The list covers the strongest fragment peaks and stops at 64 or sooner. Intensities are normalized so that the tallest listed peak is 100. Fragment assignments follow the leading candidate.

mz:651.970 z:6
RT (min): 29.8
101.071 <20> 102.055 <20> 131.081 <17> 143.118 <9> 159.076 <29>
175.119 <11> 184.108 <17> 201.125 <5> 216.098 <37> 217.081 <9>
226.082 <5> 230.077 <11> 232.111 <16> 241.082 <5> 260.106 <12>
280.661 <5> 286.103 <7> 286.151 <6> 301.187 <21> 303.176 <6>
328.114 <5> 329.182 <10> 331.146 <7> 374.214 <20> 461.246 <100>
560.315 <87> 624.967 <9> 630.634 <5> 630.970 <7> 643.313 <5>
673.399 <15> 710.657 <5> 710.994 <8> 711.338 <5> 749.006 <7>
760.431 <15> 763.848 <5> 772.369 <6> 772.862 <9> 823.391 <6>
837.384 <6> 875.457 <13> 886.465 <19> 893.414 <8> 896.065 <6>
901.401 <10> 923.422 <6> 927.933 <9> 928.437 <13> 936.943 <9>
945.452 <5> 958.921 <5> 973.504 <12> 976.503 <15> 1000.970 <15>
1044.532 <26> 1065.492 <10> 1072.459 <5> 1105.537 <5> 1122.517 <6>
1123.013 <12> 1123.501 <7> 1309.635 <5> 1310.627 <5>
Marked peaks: y1 +R at 175.119 | y2 +Q at 303.176 | y3 +A at 374.214 | y4 +S at 461.246 | y5 +V at 560.315 | y5(2+) at 280.661 | y6 +L at 673.399 | y7 +S at 760.431 | y8 +D at 875.457 | y9 +T at 976.503 | y10 +E at 1105.537 | b2 +TG at 159.076 | b3 +G at 216.098 | b4 +I at 329.182 | b13 at 1309.635 | b15(2+) +PH at 772.369 | b19(2+) at 893.414 | b20(2+) +S at 936.943 | b20(3+) at 624.967 | b21(2+) +Q at 1000.970 | b22(2+) +E at 1065.492 | b22(3+) at 710.657 | b23(2+) +N at 1122.517 | y2-NH3 at 286.151 | b20-H2O(2+) at 927.933 | b20-NH3(2+) at 928.437 | a2 at 131.081 | a4 at 301.187 | internal SL at 201.125 | internal DT at 217.081 | internal DN at 230.077 | imm(Q) at 101.071 | imm(E) at 102.055 | b22(3+)+i at 710.994 | b23(2+)+i at 1123.013
Proposed peptide: TGGIGDSRPPSFHPHAGGGSQENLDNDTETDSLVSAQR - 99%
Mods: none
Elemental formula: C160H248N52O63
Matched intensity: 71%
Bond coverage: 20 of 37
Protein: Segment polarity protein dishevelled homolog DVL-3 (DVL3, Q92997)
Residues: 106-143
Species: Homo sapiens
Measured neutral mass: 3905.776 Da
Residues the ladder does not order: T1-G2, G5-H13, P14-H15, A16-G19, L24-T28

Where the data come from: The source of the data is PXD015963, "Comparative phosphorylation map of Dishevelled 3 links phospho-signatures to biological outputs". Source species: Homo sapiens. The sample: strain: HEK293T; material: cells, anti-FLAG immunoprecipitate (DVL3 gel band); genotype: FLAG-DVL3 overexpression; treatment: CK2α co-expression; extract: unenriched digest. Cleaved with trypsin. Instrument: LTQ Orbitrap Elite (fragmentation by HCD).